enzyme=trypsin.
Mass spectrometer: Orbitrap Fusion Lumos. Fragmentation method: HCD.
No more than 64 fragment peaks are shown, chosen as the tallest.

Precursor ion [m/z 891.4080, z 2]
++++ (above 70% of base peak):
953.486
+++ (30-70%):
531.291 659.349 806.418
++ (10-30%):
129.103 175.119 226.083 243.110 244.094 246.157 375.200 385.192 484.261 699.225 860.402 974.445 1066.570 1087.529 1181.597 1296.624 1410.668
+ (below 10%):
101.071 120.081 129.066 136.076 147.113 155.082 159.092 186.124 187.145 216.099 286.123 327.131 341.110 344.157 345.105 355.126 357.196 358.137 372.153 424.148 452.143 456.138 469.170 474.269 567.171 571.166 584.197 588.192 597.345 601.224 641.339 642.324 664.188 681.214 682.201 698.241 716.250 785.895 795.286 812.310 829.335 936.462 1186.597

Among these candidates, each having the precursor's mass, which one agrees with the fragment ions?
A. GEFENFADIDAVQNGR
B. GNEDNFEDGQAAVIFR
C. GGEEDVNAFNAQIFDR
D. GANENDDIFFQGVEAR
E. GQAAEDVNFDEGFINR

D, which is GANENDDIFFQGVEAR. b and y ion matches: 1 for A, 1 for B, 2 for C, 18 for D and 1 for E.

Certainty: confident
Fragment matches: a(2) at 101.071, imm(F) at 120.081, b(2) at 129.066, y(1) at 175.119, int. NE-CO at 216.099, b(3)-NH3 at 226.083, b(3) at 243.110, int. NE at 244.094, y(2) at 246.157, a(4) at 344.157, int. NDD at 345.105, b(4)-NH3 at 355.126, int. NEN at 358.137, b(4) at 372.153, y(3) at 375.200, b(5)-NH3 at 469.170, y(4) at 474.269, y(5) at 531.291, b(6)-NH3 at 584.197, b(6) at 601.224, y(6)-H2O at 641.339, y(6)-NH3 at 642.324, y(6) at 659.349, b(7)-H2O at 698.241, b(7)-NH3 at 699.225, b(7) at 716.250, y(7) at 806.418, b(8)-NH3 at 812.310, b(8) at 829.335, y(8)-NH3 at 936.462, y(8) at 953.486, y(9) at 1066.570, y(10) at 1181.597, y(11) at 1296.624, y(12) at 1410.668